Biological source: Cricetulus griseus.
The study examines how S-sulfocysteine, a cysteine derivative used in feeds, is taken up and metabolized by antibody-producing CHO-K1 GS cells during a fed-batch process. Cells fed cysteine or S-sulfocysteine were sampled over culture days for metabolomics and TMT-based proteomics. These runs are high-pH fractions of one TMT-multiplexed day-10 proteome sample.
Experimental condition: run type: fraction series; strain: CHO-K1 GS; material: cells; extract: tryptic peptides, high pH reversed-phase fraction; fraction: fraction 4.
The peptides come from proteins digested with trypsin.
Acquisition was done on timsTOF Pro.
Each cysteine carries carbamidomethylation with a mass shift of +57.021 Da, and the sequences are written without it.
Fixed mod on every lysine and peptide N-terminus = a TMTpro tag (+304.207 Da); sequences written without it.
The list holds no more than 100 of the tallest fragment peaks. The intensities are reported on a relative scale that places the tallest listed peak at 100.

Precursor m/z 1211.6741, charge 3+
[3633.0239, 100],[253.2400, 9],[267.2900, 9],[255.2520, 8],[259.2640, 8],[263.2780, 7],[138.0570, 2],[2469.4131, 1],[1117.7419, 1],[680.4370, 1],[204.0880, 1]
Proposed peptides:
  LTLVCSTSPGPLELDLTGDLESFKK (60%)
Observed mass: 3632.000 Da
Peak annotations:
- 3633.02: parent
- 1117.74: y4
- 680.44: y6^2